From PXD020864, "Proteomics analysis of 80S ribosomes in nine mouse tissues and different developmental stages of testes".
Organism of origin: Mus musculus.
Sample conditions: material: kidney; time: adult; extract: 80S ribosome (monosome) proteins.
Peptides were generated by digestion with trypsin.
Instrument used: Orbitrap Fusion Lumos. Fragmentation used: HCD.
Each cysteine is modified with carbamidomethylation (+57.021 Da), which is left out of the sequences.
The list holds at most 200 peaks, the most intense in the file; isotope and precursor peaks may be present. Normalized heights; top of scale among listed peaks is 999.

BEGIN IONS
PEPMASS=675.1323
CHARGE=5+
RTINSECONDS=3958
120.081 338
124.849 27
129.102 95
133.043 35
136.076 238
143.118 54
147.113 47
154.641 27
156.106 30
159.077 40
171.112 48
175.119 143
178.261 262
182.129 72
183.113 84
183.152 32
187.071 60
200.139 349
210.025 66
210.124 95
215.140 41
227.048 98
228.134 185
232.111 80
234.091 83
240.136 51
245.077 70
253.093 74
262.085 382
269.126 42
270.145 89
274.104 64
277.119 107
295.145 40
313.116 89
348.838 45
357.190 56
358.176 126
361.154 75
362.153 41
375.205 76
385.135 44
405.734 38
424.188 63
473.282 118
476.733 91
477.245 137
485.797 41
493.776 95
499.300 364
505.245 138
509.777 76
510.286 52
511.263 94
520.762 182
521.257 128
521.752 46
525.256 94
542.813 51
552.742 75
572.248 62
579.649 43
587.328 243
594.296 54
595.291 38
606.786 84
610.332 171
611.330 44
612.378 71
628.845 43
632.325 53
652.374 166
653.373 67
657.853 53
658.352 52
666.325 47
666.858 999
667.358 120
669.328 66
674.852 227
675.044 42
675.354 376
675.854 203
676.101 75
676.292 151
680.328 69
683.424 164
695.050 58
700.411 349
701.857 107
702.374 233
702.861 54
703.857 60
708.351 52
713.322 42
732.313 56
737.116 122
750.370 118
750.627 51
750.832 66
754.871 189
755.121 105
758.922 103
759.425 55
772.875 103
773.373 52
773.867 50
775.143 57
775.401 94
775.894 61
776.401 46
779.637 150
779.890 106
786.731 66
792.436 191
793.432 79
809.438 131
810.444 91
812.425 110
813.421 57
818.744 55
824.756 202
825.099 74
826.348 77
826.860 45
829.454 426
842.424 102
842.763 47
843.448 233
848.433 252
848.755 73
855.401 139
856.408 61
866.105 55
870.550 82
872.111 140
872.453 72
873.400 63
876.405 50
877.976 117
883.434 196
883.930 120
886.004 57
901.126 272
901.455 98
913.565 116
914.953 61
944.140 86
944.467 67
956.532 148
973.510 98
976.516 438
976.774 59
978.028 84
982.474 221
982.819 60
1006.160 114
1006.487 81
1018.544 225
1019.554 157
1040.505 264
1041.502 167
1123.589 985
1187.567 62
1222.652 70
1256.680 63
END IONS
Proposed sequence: ERPQVLSYPGTGHYIEPPYFPMCPASLHK (prob. 90%)
Modifications: only the fixed ones
Chemical formula: C155H227N39O42S2
Share of listed intensity explained: 13%
Bonds covered: 9 of 28
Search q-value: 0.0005
From protein: Peroxisomal succinyl-coenzyme A thioesterase (Acot4, Q8BWN8)
Precursor neutral mass: 3370.625 Da
Stretches of unproven order: E1-Q4, L6-S7, P9-E16, P17-Y19, P21-C23, P24-H28
Peak labels: {"120.081": "immonium F", "129.102": "y1-H2O", "133.043": "immonium C(cam)", "136.076": "immonium Y", "147.113": "y1", "269.126": "b2-NH3", "405.734": "b7^2", "511.263": "b4", "520.762": "y9^2", "594.296": "y10^2", "610.332": "b5", "652.374": "y6", "653.373": "y6 iso1", "772.875": "y13^2", "773.373": "y13^2 iso1", "792.436": "b7-H2O", "973.510": "b8", "1040.505": "y9", "1041.502": "y9 iso1", "1187.567": "y10"}
Likely interfering peptide: QVFFELNGQLR (2+), giving y1 175.119, b2 228.134, b3 375.205, y4 473.282, y5 587.328, y6 700.411, y7 829.454, y9 1123.589